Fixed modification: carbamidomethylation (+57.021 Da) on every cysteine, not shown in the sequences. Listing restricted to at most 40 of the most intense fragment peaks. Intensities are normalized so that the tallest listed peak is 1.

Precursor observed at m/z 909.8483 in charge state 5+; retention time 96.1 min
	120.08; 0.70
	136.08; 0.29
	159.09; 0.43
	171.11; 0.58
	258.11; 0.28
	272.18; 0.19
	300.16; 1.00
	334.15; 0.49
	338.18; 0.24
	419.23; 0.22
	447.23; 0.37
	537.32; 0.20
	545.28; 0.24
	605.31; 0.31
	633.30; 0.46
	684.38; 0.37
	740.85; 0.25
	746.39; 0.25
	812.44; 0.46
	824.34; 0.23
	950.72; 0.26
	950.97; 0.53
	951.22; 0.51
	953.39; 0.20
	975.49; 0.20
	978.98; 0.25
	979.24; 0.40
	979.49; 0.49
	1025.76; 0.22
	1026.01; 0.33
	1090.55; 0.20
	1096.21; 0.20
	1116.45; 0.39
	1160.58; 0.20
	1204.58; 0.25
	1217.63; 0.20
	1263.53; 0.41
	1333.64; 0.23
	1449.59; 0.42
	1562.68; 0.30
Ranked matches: {"LGEFWLGNDNIHALTAQGTSELRVDLVDFEDNYQFAKYR": 0.90}
Modified residues: none; Calculated mass: 4544.2037 Da; Explained intensity: 50%; Bonds covered: 13 of 38; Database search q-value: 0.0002; Observed mass: 4544.205 Da
Fragment ions:
338.18,y2 +YR
537.32,y4 +AK
684.38,y5 +F
812.44,y6 +Q
545.28,y8++ +NY
1204.58,y9 +D
740.85,y11++ +FE
1096.21,y28+++
171.11,b2 +LG
300.16,b3 +E
447.23,b4 +F
633.30,b5 +W
746.39,b6 +L
419.23,a4
605.31,a5
120.08,F immonium
136.08,Y immonium
159.09,W immonium

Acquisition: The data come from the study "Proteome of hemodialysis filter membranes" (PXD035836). This one is from Homo sapiens. The sample: material: hemodialysis membrane eluate; clinical group: end stage renal disease; treatment: hemodialysis; extract: chaotropic buffer elution; time: day 5; method: Orbitrap Exploris 480 with FAIMS. Digestion was done with trypsin. Fragmentation was carried out by HCD.